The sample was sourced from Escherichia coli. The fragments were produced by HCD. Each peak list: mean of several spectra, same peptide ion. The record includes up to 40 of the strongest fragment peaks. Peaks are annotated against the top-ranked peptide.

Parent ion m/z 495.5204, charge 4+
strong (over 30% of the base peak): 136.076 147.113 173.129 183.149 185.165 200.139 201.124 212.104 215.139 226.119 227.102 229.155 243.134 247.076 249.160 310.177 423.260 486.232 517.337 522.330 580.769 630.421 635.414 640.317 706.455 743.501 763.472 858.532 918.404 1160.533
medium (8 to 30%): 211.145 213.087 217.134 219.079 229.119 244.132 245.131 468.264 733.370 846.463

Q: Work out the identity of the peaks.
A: 147.113 -> y(1), 310.177 -> y(2), 423.260 -> y(3), 522.330 -> y(4), 635.414 -> y(5), 706.455 -> y(6), 243.134 -> b(2), 1160.533 -> b(10), 580.769 -> b(10)^2, 215.139 -> a(2), 640.317 -> PNRSAN internal, 136.076 -> immonium Y

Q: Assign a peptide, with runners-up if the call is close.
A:
1. LEYDPNRSANIALVLYK, 0.99